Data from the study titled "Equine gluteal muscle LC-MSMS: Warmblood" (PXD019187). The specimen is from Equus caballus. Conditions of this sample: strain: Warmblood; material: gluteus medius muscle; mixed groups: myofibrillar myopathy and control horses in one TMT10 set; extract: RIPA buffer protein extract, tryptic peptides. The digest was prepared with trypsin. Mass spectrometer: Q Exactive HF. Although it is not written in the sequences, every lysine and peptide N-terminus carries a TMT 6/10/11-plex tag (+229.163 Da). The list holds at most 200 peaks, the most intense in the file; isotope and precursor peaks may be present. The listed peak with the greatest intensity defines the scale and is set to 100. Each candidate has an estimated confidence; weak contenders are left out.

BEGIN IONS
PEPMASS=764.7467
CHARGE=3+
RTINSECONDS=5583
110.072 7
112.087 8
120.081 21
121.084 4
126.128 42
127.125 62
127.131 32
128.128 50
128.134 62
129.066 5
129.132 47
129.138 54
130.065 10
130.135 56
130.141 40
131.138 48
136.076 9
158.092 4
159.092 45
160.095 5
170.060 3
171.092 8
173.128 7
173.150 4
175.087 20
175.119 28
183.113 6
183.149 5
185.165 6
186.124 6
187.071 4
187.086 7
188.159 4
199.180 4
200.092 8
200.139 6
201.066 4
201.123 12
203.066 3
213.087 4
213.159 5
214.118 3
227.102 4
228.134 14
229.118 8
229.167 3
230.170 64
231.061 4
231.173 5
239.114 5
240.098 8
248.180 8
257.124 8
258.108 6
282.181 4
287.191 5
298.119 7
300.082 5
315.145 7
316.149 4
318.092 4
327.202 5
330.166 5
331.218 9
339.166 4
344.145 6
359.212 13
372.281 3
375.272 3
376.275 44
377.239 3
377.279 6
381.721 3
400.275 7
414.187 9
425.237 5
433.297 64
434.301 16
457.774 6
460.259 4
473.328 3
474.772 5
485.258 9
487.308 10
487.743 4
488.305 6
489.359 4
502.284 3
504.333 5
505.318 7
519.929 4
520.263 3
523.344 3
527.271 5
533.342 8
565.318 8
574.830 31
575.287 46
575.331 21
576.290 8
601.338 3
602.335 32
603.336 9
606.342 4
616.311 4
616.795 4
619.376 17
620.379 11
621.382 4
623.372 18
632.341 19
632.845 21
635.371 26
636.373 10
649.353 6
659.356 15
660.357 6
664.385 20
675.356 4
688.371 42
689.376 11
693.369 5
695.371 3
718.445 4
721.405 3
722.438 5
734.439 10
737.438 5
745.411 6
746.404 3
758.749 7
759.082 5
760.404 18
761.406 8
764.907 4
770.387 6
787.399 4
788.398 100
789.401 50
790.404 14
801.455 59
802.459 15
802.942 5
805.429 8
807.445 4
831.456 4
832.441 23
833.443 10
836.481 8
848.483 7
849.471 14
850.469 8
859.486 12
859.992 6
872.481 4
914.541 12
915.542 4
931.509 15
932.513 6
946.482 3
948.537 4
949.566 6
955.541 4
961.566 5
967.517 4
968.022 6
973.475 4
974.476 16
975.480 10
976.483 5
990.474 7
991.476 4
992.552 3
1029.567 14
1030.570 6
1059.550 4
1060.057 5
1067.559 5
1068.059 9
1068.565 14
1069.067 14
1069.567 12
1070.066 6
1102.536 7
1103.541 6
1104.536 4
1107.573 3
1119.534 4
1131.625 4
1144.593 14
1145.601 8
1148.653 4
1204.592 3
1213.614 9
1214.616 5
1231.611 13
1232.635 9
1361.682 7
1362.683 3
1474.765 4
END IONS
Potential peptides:
1) ETDLLLDDSLVSLFGNRR (0.99)
Mods: only the fixed ones | Theoretical neutral mass: 2291.2324 Da | Error: -6.2 ppm | Explained intensity: 51% | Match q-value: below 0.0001 | Residues whose order the peaks leave open: S9-L10, G15-N16
Annotated peaks: imm R-NH3 112.09, imm F 120.08, imm F isotope 121.08, tag reporter 126.13, tag reporter 127.13, tag reporter 127.13, tag reporter 128.13, tag reporter 128.13, tag reporter 129.13, tag reporter 129.14, tag reporter 130.14, tag reporter 130.14, tag reporter 131.14, y1-NH3 158.09, y1 175.12, tag ion 230.17, tag ion isotope 231.17, int DDS-H2O 300.08, int DSL 316.15, int DDS 318.09, int TDL 330.17, y2 331.22, int LDD 344.15, b1 359.21, y6++ 381.72, y7++ 425.24, b2 460.26, y8++ 474.77, y4-NH3 485.26, y4 502.28, y10++ 574.83, b3 575.29, y10++ isotope 575.33, b3 isotope 576.29, y11++ 632.34, y11++ isotope 632.85, y5 649.35, b4 688.37, b4 isotope 689.38, y6-NH3 745.41, y13++ 746.40, p-H2O+++ 758.75, p-H2O+++ isotope 759.08, b5 801.46, b5 isotope 802.46, y14++ 802.94, y7-H2O 831.46, y7-NH3 832.44, y7-NH3 isotope 833.44, y7 849.47, y7 isotope 850.47, y15++ 859.49, y15++ isotope 859.99, b6 914.54, b6 isotope 915.54, y8-NH3 931.51, y8-NH3 isotope 932.51, y8 948.54, y17++ 967.52, y17++ isotope 968.02, b7 1029.57, b7 isotope 1030.57, y10-NH3 1131.63, b8 1144.59, b8 isotope 1145.60, y10 1148.65, b9-H2O 1213.61, b9-H2O isotope 1214.62, y12-NH3 1361.68, y12-NH3 isotope 1362.68, y13-NH3 1474.77